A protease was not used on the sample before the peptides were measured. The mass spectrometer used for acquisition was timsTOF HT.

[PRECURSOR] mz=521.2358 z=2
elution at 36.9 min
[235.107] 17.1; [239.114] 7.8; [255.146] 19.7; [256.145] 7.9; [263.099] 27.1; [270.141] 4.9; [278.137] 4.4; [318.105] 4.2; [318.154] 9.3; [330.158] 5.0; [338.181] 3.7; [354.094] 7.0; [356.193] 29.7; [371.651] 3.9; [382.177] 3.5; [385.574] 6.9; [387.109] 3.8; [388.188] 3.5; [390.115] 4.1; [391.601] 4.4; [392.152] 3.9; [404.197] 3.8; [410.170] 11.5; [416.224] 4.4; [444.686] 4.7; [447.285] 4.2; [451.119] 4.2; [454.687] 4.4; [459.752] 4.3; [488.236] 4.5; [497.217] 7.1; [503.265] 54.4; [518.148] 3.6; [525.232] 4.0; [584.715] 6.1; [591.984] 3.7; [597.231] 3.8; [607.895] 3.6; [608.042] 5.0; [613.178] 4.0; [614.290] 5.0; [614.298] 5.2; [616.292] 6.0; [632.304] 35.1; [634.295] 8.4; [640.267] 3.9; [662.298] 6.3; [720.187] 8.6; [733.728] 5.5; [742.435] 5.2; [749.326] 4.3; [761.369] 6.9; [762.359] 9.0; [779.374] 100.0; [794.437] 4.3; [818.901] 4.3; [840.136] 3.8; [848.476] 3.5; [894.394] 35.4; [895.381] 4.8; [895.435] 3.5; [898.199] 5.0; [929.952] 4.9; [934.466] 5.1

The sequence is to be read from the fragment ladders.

Since the precursor at m/z 521.2358 has charge 2+, its neutral mass is 1040.457 Da.

Reading the y ions from the C-terminus, with water plus a proton (19.018) as the start:
y2 255.146: +236.128 = a gap (could be H + V, in either order)
y3 356.193: +101.047 = T
y4 503.265: +147.072 = F
y5 632.304: +129.039 = E
y6 779.374: +147.070 = F
y7 894.394: +115.020 = D
Going from the last y ion to the whole peptide (MH+): 147.07 = F

The b series is read from the N-terminus and starts from a proton (1.007):
b2 263.099: +262.092 = a gap (could be D + F, or M + M, in either order)
b3 410.170: +147.071 = F

These steps get as far as FDFEFT[236.128], leaving the gaps open.

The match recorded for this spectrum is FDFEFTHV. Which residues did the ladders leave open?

The gap of 236.128 is HV, calculated 236.127.
Whole peptide: calculated 1040.460 Da, measured 1040.457.

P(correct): 0.99
Peak assignments: y(2) = 255.146 | y(3) = 356.193 | y(4) = 503.265 | y(5) = 632.304 | y(6) = 779.374 | y(7) = 894.394 | b(2) = 263.099 | b(3) = 410.170 | y(3)-H2O = 338.181 | y(5)-H2O = 614.290 | y(6)-H2O = 761.369 | a(2) = 235.107 | a(3) = 382.177 | int(TH) = 239.114 | int(FEFT) = 525.232